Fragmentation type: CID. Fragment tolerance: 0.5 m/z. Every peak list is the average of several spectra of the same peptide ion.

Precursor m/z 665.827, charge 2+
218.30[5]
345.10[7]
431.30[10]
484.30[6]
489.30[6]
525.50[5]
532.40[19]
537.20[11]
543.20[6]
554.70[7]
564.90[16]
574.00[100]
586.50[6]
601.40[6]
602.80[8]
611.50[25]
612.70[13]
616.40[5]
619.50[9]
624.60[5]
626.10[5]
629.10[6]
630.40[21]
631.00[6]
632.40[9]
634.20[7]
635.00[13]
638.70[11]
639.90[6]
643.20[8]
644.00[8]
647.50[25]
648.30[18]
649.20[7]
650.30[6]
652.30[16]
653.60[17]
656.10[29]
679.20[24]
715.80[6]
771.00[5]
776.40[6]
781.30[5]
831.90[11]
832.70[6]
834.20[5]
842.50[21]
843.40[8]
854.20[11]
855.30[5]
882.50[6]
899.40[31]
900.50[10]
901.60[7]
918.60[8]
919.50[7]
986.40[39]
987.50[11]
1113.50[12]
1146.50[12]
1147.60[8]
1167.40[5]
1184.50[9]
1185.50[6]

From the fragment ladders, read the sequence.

In neutral form, the 2+ precursor at m/z 665.827 has a mass of 1329.639 Da.

y ladder as read from the C-terminus, with water plus a proton (19.018) as the base:
y2 218.30: +199.28 = a gap that may be A + K/Q (this step gives no order)
y4 431.30: +213.00 = a gap that may be G + R, or N + V (this step gives no order)
y5 532.40: +101.10 = T
y6 679.20: +146.80 = F
y7 842.50: +163.30 = Y
y8 899.40: +56.90 = G
y9 986.40: +87.00 = S
y? 1146.50: +160.10 = a gap that may be C + G (this step gives no order)
Whole peptide (MH+) minus the last y ion: 184.15 = a gap that may be A + L/I, or P + S (this step gives no order)

b series read N-terminus first; origin at a proton (1.007):
b? 345.10: +344.09 = an open gap
b? 489.30: +144.20 = a gap that may be G + S (this step gives no order)
b? 652.30: +163.00 = Y
b? 1113.50: +461.20 = an open gap
b? 1184.50: +71.00 = A
The last b ion falls 128.14 short of MH+ minus water, which corresponds to K/Q

From these steps alone: {184.15}{160.10}SGYFT{213.00}A(K/Q).

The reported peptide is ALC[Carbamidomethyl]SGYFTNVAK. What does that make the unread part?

184.15 Da is AL, whose residues add up to 184.121.
160.10 Da is C[Carbamidomethyl], whose residues add up to 160.031.
213.00 Da is NV, whose residues add up to 213.111.
The whole peptide comes to 1329.639 Da, against 1329.639 measured.

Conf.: 0.99
Marked peaks:
218.30 → y2
431.30 → y4
532.40 → y5
679.20 → y6
842.50 → y7
899.40 → y8
986.40 → y9
1146.50 → y10
574.00 → y10++
630.40 → y11++
345.10 → b3
489.30 → b5
652.30 → b6
1113.50 → b10
1184.50 → b11
564.90 → y10-H2O++
634.20 → b6-H2O
781.30 → b7-H2O
1167.40 → b11-NH3
843.40 → y7 13C
987.50 → y9 13C
1147.60 → y10 13C
1185.50 → b11 13C